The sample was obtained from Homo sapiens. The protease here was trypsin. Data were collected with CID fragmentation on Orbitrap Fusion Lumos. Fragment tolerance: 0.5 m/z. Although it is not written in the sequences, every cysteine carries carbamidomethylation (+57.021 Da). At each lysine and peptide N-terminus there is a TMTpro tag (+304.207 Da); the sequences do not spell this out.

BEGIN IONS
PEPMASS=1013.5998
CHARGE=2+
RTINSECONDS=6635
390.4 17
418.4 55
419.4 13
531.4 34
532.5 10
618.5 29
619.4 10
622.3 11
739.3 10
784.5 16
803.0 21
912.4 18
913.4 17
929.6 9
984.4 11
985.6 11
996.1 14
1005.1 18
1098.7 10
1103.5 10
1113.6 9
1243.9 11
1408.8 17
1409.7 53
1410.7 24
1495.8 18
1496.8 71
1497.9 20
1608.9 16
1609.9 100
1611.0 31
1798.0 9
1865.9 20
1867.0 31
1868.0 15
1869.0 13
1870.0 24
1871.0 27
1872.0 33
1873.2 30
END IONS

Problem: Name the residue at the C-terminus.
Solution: Arginine, i.e. R.

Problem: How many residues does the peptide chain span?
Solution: The peptide is 15 residues long.

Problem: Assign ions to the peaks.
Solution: b1+ (418.4), b2+ (531.4), b3+ (618.5), y13+ (1495.8), a1+ (390.4), y12+ (1408.8), y14+ (1608.9), y6+ (784.5), b1+ isotope (419.4), y8+ (984.4), b2+ isotope (532.5), b3+ isotope (619.4), b6+ (929.6)

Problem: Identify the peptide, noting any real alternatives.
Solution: IISPTLLAEYAYVLR (99%)

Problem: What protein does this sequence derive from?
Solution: tRNA (guanine-N(7)-)-methyltransferase (METTL1, Q9UBP6), residues 175 to 189.

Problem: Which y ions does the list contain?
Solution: y6, y8, y12, y13 and y14.